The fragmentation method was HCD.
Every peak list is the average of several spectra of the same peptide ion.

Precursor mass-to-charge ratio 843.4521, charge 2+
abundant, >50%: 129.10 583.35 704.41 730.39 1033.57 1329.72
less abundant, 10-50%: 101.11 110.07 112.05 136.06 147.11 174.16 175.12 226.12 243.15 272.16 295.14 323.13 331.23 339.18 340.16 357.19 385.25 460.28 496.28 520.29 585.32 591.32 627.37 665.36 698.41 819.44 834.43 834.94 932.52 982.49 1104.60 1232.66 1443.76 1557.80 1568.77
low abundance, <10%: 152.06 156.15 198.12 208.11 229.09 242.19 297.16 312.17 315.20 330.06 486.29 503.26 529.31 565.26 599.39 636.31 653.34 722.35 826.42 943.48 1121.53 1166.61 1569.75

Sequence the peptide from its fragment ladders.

For the precursor at m/z 843.4521 in charge state 2+, the neutral mass is 1684.890 Da.

y ladder (C-terminus first), start = water + proton (19.018):
y1 175.12: +156.10 = R
y ion 520.29: +345.17 = a stretch of undetermined residues
y ion 591.32: +71.03 = A
y ion 704.41: +113.09 = L/I
y ion 819.44: +115.03 = D
y ion 932.52: +113.08 = L/I
y ion 1033.57: +101.05 = T
y ion 1104.60: +71.03 = A
y ion 1232.66: +128.06 = Q
y ion 1329.72: +97.06 = P
y ion 1443.76: +114.04 = N
y ion 1557.80: +114.04 = N
What is left from the last y ion to MH+: 128.10 = K

b series, read from the N-terminus, starting from a proton (1.007):
b2 243.15: +242.14 = a gap that could be E + L/I, or K + N
b3 357.19: +114.04 = N
b ion 653.34: +296.15 = a stretch of undetermined residues
b ion 982.49: +329.15 = a stretch of undetermined residues
b ion 1166.61: +184.12 = a gap that could be A + L/I

Putting the steps together: KNNPQATLDLA<gap 345.17>R. This is not a full sequence. L stands for leucine or isoleucine, which have the same mass.

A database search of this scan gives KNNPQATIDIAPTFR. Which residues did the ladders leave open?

345.17 = PTF (calculated 345.169)
Its calculated mass is 1684.890 Da, and the precursor gives 1684.890.

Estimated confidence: secure, 99%
Ion assignments: {"1329.72": "y12", "1033.57": "y9", "704.41": "y6", "1104.60": "y10", "340.16": "b3-NH3", "834.94": "prec-NH3²⁺", "357.19": "b3", "520.29": "y4", "819.44": "y7", "591.32": "y5", "175.12": "y1", "932.52": "y8", "226.12": "b2-NH3", "665.36": "y12²⁺", "1443.76": "y13", "982.49": "b9", "339.18": "b3-H2O", "1232.66": "y11", "1557.80": "y14", "243.15": "b2", "101.11": "a1", "1166.61": "b11", "297.16": "internal PQA", "653.34": "b6", "503.26": "y4-NH3", "229.09": "internal NN", "636.31": "b6-NH3"}